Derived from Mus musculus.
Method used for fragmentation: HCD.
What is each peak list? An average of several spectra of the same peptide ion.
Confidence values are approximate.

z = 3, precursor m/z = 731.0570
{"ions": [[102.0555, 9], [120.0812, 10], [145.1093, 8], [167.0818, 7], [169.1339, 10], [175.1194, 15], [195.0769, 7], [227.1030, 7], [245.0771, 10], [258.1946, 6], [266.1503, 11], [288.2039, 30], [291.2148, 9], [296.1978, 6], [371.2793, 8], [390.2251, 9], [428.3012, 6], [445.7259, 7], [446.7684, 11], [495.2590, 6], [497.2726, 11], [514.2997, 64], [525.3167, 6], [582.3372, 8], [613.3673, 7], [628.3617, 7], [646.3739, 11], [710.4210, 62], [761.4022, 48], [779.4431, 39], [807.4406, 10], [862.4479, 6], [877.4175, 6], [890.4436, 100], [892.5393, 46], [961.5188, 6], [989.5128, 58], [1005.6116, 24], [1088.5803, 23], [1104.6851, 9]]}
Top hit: (itraq4)-LLGSMDEVVLLS(ph)PVPELR
Match confidence: 0.99
Not ruled out: none
PTMs: an iTRAQ 4-plex tag on the N-terminus and phosphorylation on S12
Molecular formula: C92[13C]3H164N22[15N]O31PS
Protein's organism: Mus musculus
Residues whose order the peaks leave open: S4-M5, P15-E16
Ions assigned:
| m/z | ion |
|---|---|
| 102.0555 | imm(E) |
| 145.1093 | tag ion |
| 175.1194 | y1+ |
| 227.1030 | internal PE |
| 245.0771 | internal DE |
| 258.1946 | b1+ |
| 288.2039 | y2+ |
| 371.2793 | b2+ |
| 390.2251 | y7-H3PO4++ |
| 428.3012 | b3+ |
| 446.7684 | y8-H3PO4++ |
| 497.2726 | y4-NH3+ |
| 514.2997 | y4+ |
| 613.3673 | y5+ |
| 628.3617 | b5-H2O+ |
| 646.3739 | b5+ |
| 710.4210 | y6+ |
| 761.4022 | b6+ |
| 779.4431 | y7-H3PO4+ |
| 862.4479 | a7+ |
| 877.4175 | y7+ |
| 890.4436 | b7+ |
| 961.5188 | a8+ |
| 989.5128 | b8+ |
| 1005.6116 | y9-H3PO4+ |
| 1088.5803 | b9+ |
| 1104.6851 | y10-H3PO4+ |